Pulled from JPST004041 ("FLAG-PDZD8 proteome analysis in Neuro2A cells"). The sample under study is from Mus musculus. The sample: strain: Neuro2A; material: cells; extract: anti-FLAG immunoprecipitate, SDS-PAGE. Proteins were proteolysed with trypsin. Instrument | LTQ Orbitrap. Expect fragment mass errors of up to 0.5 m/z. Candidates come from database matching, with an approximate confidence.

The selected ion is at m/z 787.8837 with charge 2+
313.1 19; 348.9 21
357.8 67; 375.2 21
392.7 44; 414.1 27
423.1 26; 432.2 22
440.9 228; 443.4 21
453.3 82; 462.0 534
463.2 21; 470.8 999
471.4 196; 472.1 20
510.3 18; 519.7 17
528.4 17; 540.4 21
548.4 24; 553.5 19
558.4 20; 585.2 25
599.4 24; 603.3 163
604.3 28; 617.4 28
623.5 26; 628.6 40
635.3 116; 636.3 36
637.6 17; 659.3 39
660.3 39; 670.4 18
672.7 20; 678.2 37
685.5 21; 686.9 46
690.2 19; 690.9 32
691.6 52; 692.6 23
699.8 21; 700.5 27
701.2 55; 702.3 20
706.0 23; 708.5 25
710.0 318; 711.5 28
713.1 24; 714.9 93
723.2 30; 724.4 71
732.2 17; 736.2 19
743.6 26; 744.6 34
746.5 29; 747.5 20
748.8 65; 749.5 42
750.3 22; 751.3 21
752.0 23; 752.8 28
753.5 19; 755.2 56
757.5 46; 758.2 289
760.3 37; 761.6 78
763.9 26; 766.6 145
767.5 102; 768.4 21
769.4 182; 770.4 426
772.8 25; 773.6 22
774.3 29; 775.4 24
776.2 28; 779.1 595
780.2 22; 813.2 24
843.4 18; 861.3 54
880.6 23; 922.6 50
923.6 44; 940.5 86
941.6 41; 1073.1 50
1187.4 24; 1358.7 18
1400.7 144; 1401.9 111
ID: SSSSGGGDPEGLRGRR
P(correct): 99%
Molecular formula: C60H103N25O25
Calculated monoisotopic mass: 1573.7557 Da
Precursor error: -1.8 ppm
Cleavages seen: 2 of 15
Organism: Mus musculus
Measured neutral mass: 1573.753 Da
Order taken from the database: S1-D8, P9-E10, G11-R16
Ion assignments:
470.8 → y8++
779.1 → precursor-H2O++
462.0 → y8-H2O++
1400.7 → y14 or b15
635.3 → b8
940.5 → y8
861.3 → b10
922.6 → y8-H2O
941.6 → y8 iso1
636.3 → b8 iso1